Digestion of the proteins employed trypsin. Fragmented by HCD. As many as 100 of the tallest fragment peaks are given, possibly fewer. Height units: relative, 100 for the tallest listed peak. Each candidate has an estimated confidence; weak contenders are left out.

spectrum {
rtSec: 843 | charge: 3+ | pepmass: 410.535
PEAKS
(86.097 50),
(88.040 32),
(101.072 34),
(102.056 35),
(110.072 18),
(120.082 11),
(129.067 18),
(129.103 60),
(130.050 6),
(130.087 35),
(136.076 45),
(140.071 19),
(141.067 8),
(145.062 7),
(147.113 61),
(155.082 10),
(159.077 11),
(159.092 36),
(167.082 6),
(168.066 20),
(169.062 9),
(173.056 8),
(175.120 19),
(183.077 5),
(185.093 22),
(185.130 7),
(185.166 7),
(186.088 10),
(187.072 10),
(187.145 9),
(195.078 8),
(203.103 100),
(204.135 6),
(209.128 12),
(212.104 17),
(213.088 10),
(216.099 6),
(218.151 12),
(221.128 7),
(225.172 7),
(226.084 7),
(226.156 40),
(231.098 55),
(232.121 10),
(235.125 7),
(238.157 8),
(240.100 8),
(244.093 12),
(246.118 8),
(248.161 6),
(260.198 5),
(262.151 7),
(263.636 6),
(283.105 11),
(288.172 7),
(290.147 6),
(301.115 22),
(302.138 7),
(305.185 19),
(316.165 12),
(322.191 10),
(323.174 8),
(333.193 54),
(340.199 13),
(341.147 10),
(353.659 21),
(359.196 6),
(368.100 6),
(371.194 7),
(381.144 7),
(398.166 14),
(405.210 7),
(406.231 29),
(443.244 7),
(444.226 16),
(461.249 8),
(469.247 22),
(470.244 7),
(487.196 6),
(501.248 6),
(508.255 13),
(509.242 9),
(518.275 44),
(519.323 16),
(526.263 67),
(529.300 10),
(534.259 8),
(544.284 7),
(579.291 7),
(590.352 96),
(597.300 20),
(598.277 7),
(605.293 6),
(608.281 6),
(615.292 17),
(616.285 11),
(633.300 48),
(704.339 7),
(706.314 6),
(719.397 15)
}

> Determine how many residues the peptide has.
Peptide length = 11 residues.

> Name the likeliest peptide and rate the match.
  KPNEGADGQWK [almost certain, 99%]

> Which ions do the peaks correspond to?
immonium D (88.040); immonium Q (101.072); immonium E (102.056); y1-H2O+ (129.103); y1-NH3+ (130.087); y1+ (147.113); immonium W (159.092); b2-NH3+ (209.128); b2+ (226.156); b4++ (235.125); internal-GAD (244.093); b5++ (263.636); internal-NEG-H2O (283.105); b6-H2O++ (290.147); internal-NEG (301.115); y2-NH3+ (316.165); b3-H2O+ (322.191); b3-NH3+ (323.174); y2+ (333.193); b3+ (340.199); internal-PNE (341.147); internal-PNEG (398.166); y3-H2O+ (443.244); y3-NH3+ (444.226); y3+ (461.249); b4+ (469.247); internal-DGQW (487.196); y4-NH3+ (501.248); b5-H2O+ (508.255); b5-NH3+ (509.242); y4+ (518.275); b5+ (526.263); b6-H2O+ (579.291); b6+ (597.300); y5-H2O+ (615.292); y5+ (633.300); y6+ (704.339)
Looks chimeric with: TEALTSAK (2+), giving y2+ (218.151); b2+ (231.098); b3+ (302.138); y3+ (305.185); y4+ (406.231); y6+ (590.352); y7+ (719.397)